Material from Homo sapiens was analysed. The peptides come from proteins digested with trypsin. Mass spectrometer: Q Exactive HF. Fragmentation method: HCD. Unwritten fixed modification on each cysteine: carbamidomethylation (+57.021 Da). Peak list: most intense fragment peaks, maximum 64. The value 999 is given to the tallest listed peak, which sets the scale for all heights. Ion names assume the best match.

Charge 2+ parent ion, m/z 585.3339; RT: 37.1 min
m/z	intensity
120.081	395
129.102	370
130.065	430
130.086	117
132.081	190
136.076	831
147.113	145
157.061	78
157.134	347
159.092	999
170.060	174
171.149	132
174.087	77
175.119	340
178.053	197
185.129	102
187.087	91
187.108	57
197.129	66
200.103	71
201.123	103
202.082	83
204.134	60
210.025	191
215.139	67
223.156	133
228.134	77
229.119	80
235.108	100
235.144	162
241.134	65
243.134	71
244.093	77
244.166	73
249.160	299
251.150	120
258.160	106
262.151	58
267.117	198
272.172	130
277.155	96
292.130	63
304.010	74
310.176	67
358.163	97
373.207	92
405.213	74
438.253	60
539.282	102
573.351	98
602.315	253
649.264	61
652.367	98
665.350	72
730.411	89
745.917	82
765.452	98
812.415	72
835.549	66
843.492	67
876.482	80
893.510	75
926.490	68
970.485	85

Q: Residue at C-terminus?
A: Lysine [K].

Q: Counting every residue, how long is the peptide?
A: 9 residues in total.

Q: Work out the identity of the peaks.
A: 147.113 y1, 310.176 y2, 539.282 y4, 652.367 y5, 765.452 y6, 893.510 y7, 277.155 b2, 405.213 b3, 129.102 y1-18, 130.086 y1-17, 876.482 y7-17, 438.253 y7-18^2, 249.160 a2, 136.076 Imm-Y

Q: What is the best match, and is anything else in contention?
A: LYQLLTQYK (0.99)